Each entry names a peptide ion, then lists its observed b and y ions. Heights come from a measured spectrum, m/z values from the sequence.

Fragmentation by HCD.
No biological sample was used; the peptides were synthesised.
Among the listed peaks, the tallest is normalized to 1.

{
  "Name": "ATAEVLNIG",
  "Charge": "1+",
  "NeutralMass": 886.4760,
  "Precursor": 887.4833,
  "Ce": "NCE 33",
  "mz": [173.092, 189.123, 244.129, 303.166, 373.172, 472.240, 585.324, 699.367, 812.451],
  "intensity": [0.210, 0.070, 0.090, 0.040, 1.000, 0.650, 0.290, 0.210, 0.170],
  "assignment": ["b2", "y2", "b3", "y3", "b4", "b5", "b6", "b7", "b8"]
}

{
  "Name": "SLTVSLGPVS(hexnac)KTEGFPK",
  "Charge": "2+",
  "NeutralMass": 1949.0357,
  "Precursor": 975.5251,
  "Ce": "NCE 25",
  "mz": [201.123, 244.166, 302.171, 401.239, 448.255, 488.271, 601.356, 658.377, 678.346, 775.409, 824.943, 875.467, 1096.552, 1292.673, 1349.695, 1462.779, 1549.811],
  "intensity": [0.050, 1.000, 0.260, 0.100, 0.300, 0.190, 0.080, 0.130, 0.080, 0.280, 0.160, 0.290, 0.070, 0.580, 0.930, 0.170, 0.300],
  "assignment": ["b2", "y2", "b3", "b4", "y4", "b5", "b6", "b7", "y6", "y13^2", "y14^2", "y15^2", "y8", "y10", "y11", "y12", "y13"]
}

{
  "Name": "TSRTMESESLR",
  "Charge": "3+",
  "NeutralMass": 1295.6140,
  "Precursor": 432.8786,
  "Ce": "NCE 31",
  "mz": [175.119, 189.087, 223.622, 288.203, 289.142, 296.158, 345.188, 353.663, 375.235, 397.179, 446.236, 504.278, 554.774, 577.276, 591.310, 706.319, 720.352, 793.351],
  "intensity": [0.500, 0.160, 0.050, 0.160, 0.030, 0.050, 0.090, 0.050, 1.000, 0.030, 0.290, 0.530, 0.200, 0.480, 0.980, 0.360, 0.270, 0.120],
  "assignment": ["y1", "b2", "b4^2", "y2", "b5^2", "y5^2", "b3", "b6^2", "y3", "b7^2", "b4", "y4", "y9^2", "b5", "y5", "b6", "y6", "b7"]
}

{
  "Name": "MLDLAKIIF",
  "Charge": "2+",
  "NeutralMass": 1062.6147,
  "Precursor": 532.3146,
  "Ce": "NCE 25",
  "mz": [166.086, 245.132, 279.170, 360.159, 449.775, 466.794, 473.243, 520.349, 544.280, 591.386, 672.375, 704.471, 785.459, 819.497, 898.543, 932.582],
  "intensity": [0.580, 0.530, 0.170, 0.320, 0.040, 0.040, 0.060, 0.110, 0.110, 0.270, 0.090, 0.140, 0.580, 1.000, 0.470, 0.230],
  "assignment": ["y1", "b2", "y2", "b3", "b8^2", "y8^2", "b4", "y4", "b5", "y5", "b6", "y6", "b7", "y7", "b8", "y8"]
}

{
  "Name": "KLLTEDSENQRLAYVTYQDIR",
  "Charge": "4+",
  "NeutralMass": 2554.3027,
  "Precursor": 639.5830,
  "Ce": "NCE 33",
  "mz": [175.119, 242.186, 266.148, 288.203, 347.680, 355.270, 398.203, 403.230, 438.893, 456.318, 531.289, 585.361, 621.330, 657.836, 694.352, 700.388, 714.378, 749.897, 763.410, 787.420, 795.400, 820.431, 831.428, 880.963, 894.468, 916.462, 931.486, 1057.531],
  "intensity": [0.230, 0.070, 0.020, 1.000, 0.100, 0.090, 0.040, 0.250, 0.020, 0.040, 0.580, 0.030, 0.040, 0.150, 0.540, 0.110, 0.130, 0.660, 0.010, 0.020, 0.540, 0.040, 0.490, 0.120, 0.060, 0.020, 0.050, 0.010],
  "assignment": ["y1", "b2", "y4^2", "y2", "y5^2", "b3", "y6^2", "y3", "b11^3", "b4", "y4", "b5", "y10^2", "b11^2", "y5", "b6", "b12^2", "b13^2", "y12^2", "b7", "y6", "y13^2", "b14^2", "b15^2", "y7", "b8", "b16^2", "y8"]
}

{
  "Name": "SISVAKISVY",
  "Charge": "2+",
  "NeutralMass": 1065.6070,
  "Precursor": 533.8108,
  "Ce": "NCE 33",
  "mz": [182.081, 201.123, 281.150, 288.155, 387.224, 458.261, 586.356, 609.361, 680.398, 699.440, 779.466, 786.472, 866.498, 885.540],
  "intensity": [0.767, 0.933, 0.100, 0.233, 0.067, 0.067, 0.433, 0.267, 0.633, 0.133, 0.167, 0.200, 1.000, 0.067],
  "assignment": ["y1", "b2", "y2", "b3", "b4", "b5", "b6", "y5", "y6", "b7", "y7", "b8", "y8", "b9"]
}

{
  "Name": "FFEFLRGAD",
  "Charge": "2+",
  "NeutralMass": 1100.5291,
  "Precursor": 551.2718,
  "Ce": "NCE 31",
  "mz": [134.045, 295.144, 418.204, 424.187, 477.738, 531.289, 678.357, 807.400, 840.440, 954.468],
  "intensity": [0.030, 0.240, 0.070, 0.080, 0.030, 0.150, 0.430, 1.000, 0.020, 0.240],
  "assignment": ["y1", "b2", "y4", "b3", "y8^2", "y5", "y6", "y7", "b6", "y8"]
}

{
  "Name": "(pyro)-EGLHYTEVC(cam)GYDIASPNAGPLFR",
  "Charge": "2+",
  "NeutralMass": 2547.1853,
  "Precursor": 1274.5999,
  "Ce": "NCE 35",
  "mz": [175.119, 322.187, 419.204, 532.324, 582.267, 589.346, 660.383, 683.315, 774.426, 812.357, 871.478, 911.426, 958.510, 980.431, 1029.548, 1071.456, 1128.478, 1134.031, 1142.632, 1257.659, 1291.541, 1406.568, 1420.722, 1477.743, 1519.652, 1590.689, 1637.774, 1677.721, 1736.842, 1865.885, 1966.933],
  "intensity": [0.110, 0.030, 1.000, 0.070, 0.360, 0.130, 0.070, 0.230, 0.020, 0.430, 0.360, 0.220, 0.200, 0.030, 0.210, 0.090, 0.050, 0.030, 0.340, 0.150, 0.050, 0.130, 0.060, 0.200, 0.040, 0.050, 0.280, 0.020, 0.140, 0.090, 0.120],
  "assignment": ["y1", "y2", "b4", "y4", "b5", "y5", "y6", "b6", "y7", "b7", "y8", "b8", "y9", "b18^2", "y10", "b9", "b10", "y20^2", "y11", "y12", "b11", "b12", "y13", "y14", "b13", "b14", "y15", "b15", "y16", "y17", "y18"]
}

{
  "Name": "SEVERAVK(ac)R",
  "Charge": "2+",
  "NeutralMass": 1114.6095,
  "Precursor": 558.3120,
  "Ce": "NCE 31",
  "mz": [175.119, 217.082, 316.150, 336.219, 345.224, 444.293, 450.275, 515.330, 601.294, 771.400, 941.505],
  "intensity": [0.580, 0.470, 0.070, 0.510, 0.030, 0.110, 1.000, 0.300, 0.110, 0.310, 0.550],
  "assignment": ["y1", "b2", "b3", "y5^2", "y2", "y3", "y7^2", "y4", "b5", "b7", "b8"]
}

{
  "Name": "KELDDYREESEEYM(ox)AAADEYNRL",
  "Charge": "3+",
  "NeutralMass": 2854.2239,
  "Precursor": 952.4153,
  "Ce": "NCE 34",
  "mz": [132.102, 258.145, 288.203, 371.229, 402.246, 486.256, 565.309, 585.266, 589.770, 601.283, 633.286, 694.352, 697.807, 762.328, 764.346, 809.379, 843.860, 880.416, 917.378, 951.453, 1022.490, 1049.490, 1127.981, 1178.532, 1299.550, 1332.589, 1364.072, 1523.650],
  "intensity": [0.029, 0.157, 0.071, 0.114, 0.171, 0.100, 0.400, 0.043, 0.057, 0.129, 0.057, 0.943, 0.186, 0.486, 0.057, 0.614, 0.271, 1.000, 0.100, 0.914, 0.886, 0.057, 0.114, 0.071, 0.071, 0.171, 0.057, 0.057],
  "assignment": ["y1", "b2", "y2", "b3", "y3", "b4", "y4", "y10^2", "b9^2", "b5", "b10^2", "y5", "b11^2", "b12^2", "b6", "y6", "b13^2", "y7", "b14^2", "y8", "y9", "b8", "y18^2", "b9", "y21^2", "y11", "y22^2", "b12"]
}

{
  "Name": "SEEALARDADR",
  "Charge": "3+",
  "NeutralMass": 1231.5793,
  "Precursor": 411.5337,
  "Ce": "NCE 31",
  "mz": [175.119, 217.082, 316.659, 352.178, 361.183, 408.720, 444.238, 476.210, 508.760, 573.281],
  "intensity": [0.160, 0.170, 0.020, 0.110, 0.080, 0.120, 0.340, 0.040, 1.000, 0.160],
  "assignment": ["y1", "b2", "y5^2", "y6^2", "y3", "y7^2", "y8^2", "y4", "y9^2", "y10^2"]
}